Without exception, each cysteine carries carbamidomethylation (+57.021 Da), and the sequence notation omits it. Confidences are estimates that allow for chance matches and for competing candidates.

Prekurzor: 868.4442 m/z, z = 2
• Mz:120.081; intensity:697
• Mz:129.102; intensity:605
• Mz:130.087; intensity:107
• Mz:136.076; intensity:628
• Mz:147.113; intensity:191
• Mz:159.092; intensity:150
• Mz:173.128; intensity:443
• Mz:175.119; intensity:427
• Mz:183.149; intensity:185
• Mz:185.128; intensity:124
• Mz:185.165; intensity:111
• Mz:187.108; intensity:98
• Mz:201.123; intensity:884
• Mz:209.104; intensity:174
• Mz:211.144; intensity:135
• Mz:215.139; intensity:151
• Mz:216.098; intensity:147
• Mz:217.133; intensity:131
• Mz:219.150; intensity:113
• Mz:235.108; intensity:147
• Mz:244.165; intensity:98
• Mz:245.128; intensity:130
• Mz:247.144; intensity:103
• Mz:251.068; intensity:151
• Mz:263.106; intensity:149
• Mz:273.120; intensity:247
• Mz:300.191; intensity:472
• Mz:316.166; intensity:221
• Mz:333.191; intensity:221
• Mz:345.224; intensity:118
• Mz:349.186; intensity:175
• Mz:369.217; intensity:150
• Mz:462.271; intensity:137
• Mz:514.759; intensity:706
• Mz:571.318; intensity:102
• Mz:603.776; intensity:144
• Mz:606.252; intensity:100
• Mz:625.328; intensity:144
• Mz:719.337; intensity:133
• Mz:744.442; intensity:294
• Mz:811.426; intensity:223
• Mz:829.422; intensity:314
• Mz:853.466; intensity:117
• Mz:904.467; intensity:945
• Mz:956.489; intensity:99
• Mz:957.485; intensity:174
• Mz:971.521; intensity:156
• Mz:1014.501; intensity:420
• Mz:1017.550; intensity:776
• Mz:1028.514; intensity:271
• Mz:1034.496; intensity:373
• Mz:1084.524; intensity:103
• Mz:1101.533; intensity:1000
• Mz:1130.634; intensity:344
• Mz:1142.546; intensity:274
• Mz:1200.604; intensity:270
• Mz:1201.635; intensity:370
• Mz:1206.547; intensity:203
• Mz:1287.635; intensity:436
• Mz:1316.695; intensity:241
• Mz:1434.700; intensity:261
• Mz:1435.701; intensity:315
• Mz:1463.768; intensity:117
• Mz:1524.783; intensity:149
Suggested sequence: SGQFDALICGGALITGR 65% or SGQFDALICGGALLTGR 30%
I/L variants: identical fragment masses.
Measured neutral mass: 1734.874 Da
Marked peaks (first sequence):
120.08,imm(F)
175.12,y1
245.13,a3
273.12,b3
333.19,y3
606.25,b6
719.34,b7
744.44,y8
904.47,y9
1017.55,y10
1130.63,y11
1316.70,y13
1463.77,y14
Probably mixed in: SLVFSVSGQGFYLSSR (2+), giving b2 201.12, b3 300.19, y3 349.19, y5 625.33, y7 829.42, y8 957.49, y9 1014.50, y10 1101.53, y11 1200.60, y12 1287.64, y13 1434.70

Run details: Sample organism: Pocillopora acuta. Conditions of this sample: material: whole larvae (pool of 10); time: planula larva. Peptides were generated by digestion with trypsin. Acquisition details: instrument Q Exactive HF, fragmentation HCD.